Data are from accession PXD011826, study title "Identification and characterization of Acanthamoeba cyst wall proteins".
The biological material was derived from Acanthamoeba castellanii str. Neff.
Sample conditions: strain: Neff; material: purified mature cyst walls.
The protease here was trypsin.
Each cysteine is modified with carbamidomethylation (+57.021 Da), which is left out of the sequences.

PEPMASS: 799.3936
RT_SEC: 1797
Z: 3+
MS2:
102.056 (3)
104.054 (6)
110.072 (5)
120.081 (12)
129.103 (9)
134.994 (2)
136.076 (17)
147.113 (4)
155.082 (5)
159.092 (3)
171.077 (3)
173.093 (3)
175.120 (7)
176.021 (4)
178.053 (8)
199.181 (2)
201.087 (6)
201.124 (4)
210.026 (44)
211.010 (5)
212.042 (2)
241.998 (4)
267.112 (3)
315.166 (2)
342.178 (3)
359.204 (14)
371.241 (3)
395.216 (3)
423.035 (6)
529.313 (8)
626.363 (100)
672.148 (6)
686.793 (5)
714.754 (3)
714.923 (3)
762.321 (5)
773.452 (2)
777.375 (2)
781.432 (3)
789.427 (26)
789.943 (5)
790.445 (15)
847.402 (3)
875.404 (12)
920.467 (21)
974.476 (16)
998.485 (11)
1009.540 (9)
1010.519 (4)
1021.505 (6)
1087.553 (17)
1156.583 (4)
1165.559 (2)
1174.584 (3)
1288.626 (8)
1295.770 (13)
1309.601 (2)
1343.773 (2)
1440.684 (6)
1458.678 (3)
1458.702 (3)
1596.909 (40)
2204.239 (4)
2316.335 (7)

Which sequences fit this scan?
AEFYNHIVLSGGSTMYPGLPSR
Conf.: very strong

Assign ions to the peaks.
y1 at 175.120 | y3 at 359.204 | y5 at 529.313 | y6 at 626.363 | y7 at 789.427 | y7 2+ at 395.216 | y8 at 920.467 | y9 at 1021.505 | y11 at 1165.559 | b2 at 201.087 | b6 at 762.321 | b7 at 875.404 | b8 at 974.476 | b9 at 1087.553 | b10 at 1174.584 | b12 at 1288.626 | y3-NH3 at 342.178 | b10-H2O at 1156.583 | b14-H2O at 1458.702 | a2 at 173.093 | int(PG) at 155.082 | int(LS) at 201.124 | int(LSGG) at 315.166 | imm E at 102.056 | imm M at 104.054 | imm H at 110.072 | imm F at 120.081 | imm Y at 136.076

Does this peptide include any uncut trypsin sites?
Zero.